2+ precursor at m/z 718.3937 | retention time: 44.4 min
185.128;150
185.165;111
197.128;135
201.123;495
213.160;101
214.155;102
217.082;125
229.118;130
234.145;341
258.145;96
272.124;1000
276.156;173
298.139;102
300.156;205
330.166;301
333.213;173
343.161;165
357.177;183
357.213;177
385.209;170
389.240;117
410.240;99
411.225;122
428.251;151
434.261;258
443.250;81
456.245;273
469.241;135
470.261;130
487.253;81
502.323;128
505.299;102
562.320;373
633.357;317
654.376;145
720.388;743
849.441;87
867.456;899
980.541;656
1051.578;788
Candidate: GVDIALFSAGATVSK
Reliability: firm, 99%
Mods: none
Molecular formula: C64H106N16O21
Calculated monoisotopic mass: 1434.7718 Da
Error: +0.7 ppm
Bond coverage: 11 of 14
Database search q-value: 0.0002
Precursor neutral mass: 1434.773 Da
Residues whose order the peaks leave open: G1-D3, S14-K15
Assigned peaks:
185.128,int. IA
201.123,int. TV
229.118,int. DI
234.145,y2
272.124,b3
300.156,int. DIA
333.213,y3
357.213,a4
385.209,b4
428.251,a5
434.261,y4
456.245,b5
505.299,y5
562.320,y6
633.357,y7
720.388,y8
849.441,y9-H2O
867.456,y9
980.541,y10
1051.578,y11

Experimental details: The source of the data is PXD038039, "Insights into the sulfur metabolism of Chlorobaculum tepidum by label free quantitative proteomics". Species: Chlorobaculum tepidum TLS. Sample conditions: material: extracellular sulfur globules; time: 40 hours post incubation. Proteolytic enzyme: trypsin. Dissociation method: HCD.